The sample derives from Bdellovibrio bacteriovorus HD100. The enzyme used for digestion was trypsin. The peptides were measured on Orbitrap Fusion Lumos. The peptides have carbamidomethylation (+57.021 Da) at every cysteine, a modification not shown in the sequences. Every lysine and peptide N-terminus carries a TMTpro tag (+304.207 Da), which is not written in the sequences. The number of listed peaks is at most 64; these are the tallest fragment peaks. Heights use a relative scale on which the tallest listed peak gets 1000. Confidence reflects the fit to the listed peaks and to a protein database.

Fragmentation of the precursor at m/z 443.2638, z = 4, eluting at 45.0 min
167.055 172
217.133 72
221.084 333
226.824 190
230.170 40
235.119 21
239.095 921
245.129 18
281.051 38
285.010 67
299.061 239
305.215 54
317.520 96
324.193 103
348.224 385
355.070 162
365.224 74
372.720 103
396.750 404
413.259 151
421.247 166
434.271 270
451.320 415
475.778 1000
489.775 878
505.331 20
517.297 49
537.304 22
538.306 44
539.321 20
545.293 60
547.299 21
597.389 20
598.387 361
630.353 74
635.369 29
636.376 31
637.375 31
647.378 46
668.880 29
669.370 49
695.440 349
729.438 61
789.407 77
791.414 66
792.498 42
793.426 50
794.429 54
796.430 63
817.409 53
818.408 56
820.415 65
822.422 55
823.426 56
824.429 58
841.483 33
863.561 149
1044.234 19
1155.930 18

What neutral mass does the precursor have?
Using (m/z − 1.00728) × 4, the mass is 1769.026 Da.

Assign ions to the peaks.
[(451.320, "y1"), (598.387, "y2"), (695.440, "y3"), (348.224, "y3^2"), (792.498, "y4"), (396.750, "y4^2"), (647.378, "b3"), (324.193, "b3^2"), (372.720, "b4^2"), (841.483, "b5"), (421.247, "b5^2"), (489.775, "b6^2"), (538.306, "b7^2"), (630.353, "b3-NH3"), (305.215, "whole tag")]

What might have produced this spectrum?
* EGRPPHPPFK: high, 99%

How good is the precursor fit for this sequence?
Calculation gives m/z 443.2631, hence an error of +1.5 ppm.